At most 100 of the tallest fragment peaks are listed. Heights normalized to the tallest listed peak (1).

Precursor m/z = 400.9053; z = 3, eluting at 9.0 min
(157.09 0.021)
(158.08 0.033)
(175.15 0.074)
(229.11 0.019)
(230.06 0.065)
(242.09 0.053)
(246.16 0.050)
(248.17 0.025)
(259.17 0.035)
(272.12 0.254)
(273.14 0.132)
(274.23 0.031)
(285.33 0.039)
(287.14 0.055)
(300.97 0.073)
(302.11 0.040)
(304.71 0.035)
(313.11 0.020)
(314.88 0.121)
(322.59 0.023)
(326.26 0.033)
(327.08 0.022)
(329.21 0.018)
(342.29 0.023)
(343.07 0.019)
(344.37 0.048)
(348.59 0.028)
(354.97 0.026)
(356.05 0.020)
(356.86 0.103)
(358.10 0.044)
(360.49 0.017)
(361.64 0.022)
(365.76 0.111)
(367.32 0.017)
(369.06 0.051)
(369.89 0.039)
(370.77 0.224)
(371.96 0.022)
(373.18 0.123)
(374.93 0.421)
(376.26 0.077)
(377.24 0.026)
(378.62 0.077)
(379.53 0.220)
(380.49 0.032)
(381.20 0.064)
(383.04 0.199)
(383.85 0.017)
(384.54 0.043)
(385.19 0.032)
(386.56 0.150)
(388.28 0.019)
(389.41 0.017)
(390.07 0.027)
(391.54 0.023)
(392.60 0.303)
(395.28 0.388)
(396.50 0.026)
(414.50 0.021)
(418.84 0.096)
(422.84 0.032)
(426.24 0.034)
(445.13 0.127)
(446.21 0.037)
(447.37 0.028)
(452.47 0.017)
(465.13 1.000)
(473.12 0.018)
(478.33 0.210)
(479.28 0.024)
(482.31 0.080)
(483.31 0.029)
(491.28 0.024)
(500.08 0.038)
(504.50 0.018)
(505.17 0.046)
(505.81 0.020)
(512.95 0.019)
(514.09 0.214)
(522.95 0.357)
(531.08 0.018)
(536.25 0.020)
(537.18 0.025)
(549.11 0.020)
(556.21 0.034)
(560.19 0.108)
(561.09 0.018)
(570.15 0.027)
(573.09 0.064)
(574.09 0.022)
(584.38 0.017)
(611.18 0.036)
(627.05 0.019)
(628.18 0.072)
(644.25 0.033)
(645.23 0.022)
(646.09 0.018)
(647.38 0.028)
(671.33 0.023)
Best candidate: (+229.16)-RLEQAQAR
Chance of being right: 0.95
PTMs: a TMT 6/10/11-plex tag on the N-terminus
Chemical formula: C47[13C]4H90N17[15N]O15
Bonds covered: 4 of 7
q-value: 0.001
Species: Mus musculus
Observed mass: 1199.694 Da
Order not shown by the fragments: R1-E3, A5-Q6
Peak labels: 175.15 -> y1; 246.16 -> y2; 314.88 -> b3++; 395.28 -> parent-H2O+++; 445.13 -> y4; 446.21 -> y4 13C; 478.33 -> b6++; 482.31 -> b2-NH3; 483.31 -> b2-NH3 13C; 514.09 -> b7++

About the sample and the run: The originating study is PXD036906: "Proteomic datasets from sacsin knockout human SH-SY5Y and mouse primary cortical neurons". The specimen is from Mus musculus. The proteins were cleaved with trypsin. The data were collected using CID fragmentation. Expect fragment mass errors of up to 0.5 m/z.